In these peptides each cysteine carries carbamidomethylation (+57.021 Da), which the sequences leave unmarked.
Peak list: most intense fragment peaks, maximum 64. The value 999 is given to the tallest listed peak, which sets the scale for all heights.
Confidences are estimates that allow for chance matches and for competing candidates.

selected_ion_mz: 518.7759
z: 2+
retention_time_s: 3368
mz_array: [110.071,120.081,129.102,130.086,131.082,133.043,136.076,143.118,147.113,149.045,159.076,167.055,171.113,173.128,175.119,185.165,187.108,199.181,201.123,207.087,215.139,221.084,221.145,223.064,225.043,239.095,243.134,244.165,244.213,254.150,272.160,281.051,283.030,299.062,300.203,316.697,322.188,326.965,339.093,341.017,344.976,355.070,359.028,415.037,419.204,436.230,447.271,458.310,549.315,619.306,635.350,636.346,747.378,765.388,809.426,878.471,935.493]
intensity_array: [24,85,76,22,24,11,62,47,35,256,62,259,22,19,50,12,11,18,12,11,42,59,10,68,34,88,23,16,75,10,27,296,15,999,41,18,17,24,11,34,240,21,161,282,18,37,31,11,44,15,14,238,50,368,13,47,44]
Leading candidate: TGIESINFR
Reliability: 99%
Monoisotopic mass: 1035.5349 Da | Precursor mass error: +2.3 ppm | Share of listed intensity explained: 24% | Cleavages seen: 8 of 8 | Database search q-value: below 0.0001 | Stretches of unproven order: none
Labelled peaks:
120.08  Imm-F
131.08  a2
159.08  b2
175.12  y1
244.17  a3
254.15  b3-18
272.16  b3
322.19  y2
419.20  y3-17
436.23  y3
549.32  y4
636.35  y5
747.38  y6-18
765.39  y6
878.47  y7
935.49  y8

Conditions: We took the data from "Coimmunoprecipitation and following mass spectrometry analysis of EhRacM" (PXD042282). Sample species: Entamoeba histolytica HM-1:IMSS. The sample: strain: HM-1:IMSS; material: trophozoites; genotype: HA-EhRacM overexpression; treatment: DSP crosslinking; medium: BIS medium; extract: anti-HA co-immunoprecipitation eluate. Digest: trypsin. The peptides were measured on Orbitrap Fusion Lumos.